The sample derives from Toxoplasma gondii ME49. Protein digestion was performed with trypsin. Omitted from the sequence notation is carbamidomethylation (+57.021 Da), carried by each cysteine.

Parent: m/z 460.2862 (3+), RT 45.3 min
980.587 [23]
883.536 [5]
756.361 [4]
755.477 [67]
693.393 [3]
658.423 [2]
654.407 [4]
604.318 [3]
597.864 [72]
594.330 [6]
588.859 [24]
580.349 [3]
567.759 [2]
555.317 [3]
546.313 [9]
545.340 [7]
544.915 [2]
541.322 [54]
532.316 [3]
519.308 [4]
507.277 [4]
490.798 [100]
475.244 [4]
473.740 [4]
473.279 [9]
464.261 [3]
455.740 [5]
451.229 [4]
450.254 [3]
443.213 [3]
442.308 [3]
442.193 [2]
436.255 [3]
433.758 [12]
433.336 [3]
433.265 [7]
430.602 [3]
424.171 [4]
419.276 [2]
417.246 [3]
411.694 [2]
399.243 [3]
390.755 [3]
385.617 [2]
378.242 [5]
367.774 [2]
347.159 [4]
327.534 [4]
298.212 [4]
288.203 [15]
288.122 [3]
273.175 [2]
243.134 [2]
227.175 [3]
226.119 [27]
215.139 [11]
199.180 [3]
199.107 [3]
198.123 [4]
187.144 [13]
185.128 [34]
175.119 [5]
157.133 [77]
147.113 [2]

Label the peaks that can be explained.
175.12 [y1 +R], 288.20 [y2 +L], 417.25 [y3 +E], 545.34 [y4 +K], 273.18 [y4^2], 658.42 [y5 +L], 755.48 [y6 +P], 378.24 [y6^2], 883.54 [y7 +Q], 980.59 [y8 +P], 490.80 [y8^2], 541.32 [y9^2 +T], 597.86 [y10^2 +L], 654.41 [y11^2 +L], 185.13 [b2 +AL], 298.21 [b3 +L], 433.27 [y7-18^2], 433.76 [y7-17^2], 532.32 [y9-18^2], 588.86 [y10-18^2], 157.13 [a2], 187.14 [int LT-28], 198.12 [int PQ-28], 199.11 [int TP], 199.18 [int LL-28], 215.14 [int LT], 226.12 [int PQ], 227.18 [int LL], 243.13 [int EL], 436.26 [int PQPL], 693.39 [int PQPLKE]

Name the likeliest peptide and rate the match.
ALLTPQPLKELR
Probability: 0.99
Other candidates: none in contention

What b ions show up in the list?
b2 and b3.